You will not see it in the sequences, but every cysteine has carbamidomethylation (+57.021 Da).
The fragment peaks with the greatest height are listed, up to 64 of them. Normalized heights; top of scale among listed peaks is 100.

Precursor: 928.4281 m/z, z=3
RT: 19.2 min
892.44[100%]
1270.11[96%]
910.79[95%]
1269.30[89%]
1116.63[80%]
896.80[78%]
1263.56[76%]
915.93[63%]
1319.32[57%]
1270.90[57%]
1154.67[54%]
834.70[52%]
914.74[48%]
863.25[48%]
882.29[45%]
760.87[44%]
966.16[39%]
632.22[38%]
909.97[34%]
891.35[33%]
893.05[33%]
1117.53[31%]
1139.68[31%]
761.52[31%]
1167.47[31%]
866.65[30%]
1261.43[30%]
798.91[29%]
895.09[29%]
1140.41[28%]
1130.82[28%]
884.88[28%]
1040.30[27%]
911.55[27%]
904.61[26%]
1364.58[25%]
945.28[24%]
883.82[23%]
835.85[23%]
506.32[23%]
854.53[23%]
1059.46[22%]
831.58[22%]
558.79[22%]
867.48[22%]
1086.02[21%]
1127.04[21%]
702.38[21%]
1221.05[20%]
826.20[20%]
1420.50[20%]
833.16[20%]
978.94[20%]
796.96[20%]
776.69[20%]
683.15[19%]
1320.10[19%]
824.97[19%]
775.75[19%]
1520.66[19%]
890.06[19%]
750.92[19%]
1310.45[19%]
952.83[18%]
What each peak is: y4 506.32, y9++ 558.79, y11++ 683.15, b13++ 760.87, y13++ 796.96, b14++ 834.70, b15++ 863.25, y7 896.80, y15++ 909.97, y8 1059.46, y9 1116.63, y9 isotope 1117.53, b19-H2O++ 1130.82, b19++ 1139.68, y10 1263.56, y21++ 1269.30, y11 1364.58, b13 1520.66
Rank 1: FVDDSNMRPEDITFGYCTEFIVK
Estimated confidence: very likely
Molecular formula: C124H183N29O40S2 | Precursor mass error: +0.2 ppm | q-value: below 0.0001 | Observed mass: 2782.262 Da

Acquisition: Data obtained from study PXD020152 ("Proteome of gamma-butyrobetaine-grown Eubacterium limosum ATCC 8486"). In terms of species, the sample is from Eubacterium limosum. Sample conditions: strain: ATCC 8486; genome: CP019962.1; material: cells; treatment: gamma-butyrobetaine as growth substrate; dose: 50 mM; medium: defined anaerobic low salt medium. Enzymatic digestion was performed using trypsin. Run on Orbitrap Fusion. Expect fragment mass errors of up to 0.5 m/z.